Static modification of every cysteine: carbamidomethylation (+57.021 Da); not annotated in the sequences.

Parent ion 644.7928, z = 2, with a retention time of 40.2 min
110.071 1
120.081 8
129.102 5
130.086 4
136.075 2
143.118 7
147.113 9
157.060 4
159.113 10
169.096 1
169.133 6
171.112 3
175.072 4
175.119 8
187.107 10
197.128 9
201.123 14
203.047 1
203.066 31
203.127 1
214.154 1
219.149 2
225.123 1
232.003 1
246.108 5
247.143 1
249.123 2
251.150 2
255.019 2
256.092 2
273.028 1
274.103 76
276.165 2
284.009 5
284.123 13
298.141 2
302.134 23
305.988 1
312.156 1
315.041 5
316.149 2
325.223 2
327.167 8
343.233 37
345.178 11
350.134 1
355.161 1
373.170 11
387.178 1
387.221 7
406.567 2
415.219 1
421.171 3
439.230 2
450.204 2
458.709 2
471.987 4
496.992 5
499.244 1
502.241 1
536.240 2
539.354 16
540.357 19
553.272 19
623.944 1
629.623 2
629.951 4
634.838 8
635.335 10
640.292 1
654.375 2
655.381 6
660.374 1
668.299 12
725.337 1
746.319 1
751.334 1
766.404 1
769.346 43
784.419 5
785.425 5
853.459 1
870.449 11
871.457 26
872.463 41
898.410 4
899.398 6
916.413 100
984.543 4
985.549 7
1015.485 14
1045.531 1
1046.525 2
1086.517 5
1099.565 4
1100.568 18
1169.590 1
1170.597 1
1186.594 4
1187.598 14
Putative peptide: SDAVFTDNYTR, probability 99%
Molecular formula: C55H81N15O21 | Theoretical neutral mass: 1287.5731 Da | Precursor mass error: -1.6 ppm | Intensity explained: 47% | From protein: VIP peptides (VIP, P01282) | Location: 126-136 | Species: Homo sapiens | Precursor neutral mass: 1287.571 Da | Order not shown by the fragments: S1-D2
Matched peaks: y1 at 175.119 | y2 at 276.165 | y3 at 439.230 | y4 at 553.272 | y5 at 668.299 | y6 at 769.346 | y7 at 916.413 | y7(2+) at 458.709 | y8 at 1015.485 | y9 at 1086.517 | b2 at 203.066 | b3 at 274.103 | b4 at 373.170 | y4-NH3 at 536.240 | y6-H2O at 751.334 | y7-H2O at 898.410 | y8-H2O(2+) at 499.244 | b3-H2O at 256.092 | b4-H2O at 355.161 | a2 at 175.072 | a3 at 246.108 | a4 at 345.178 | internal AV-CO at 143.118 | internal AV at 171.112 | internal VF-CO at 219.149 | internal VF at 247.143 | internal FT at 249.123 | immonium F at 120.081 | immonium Y at 136.075

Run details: Sample from Homo sapiens. Peptide fragmentation: HCD.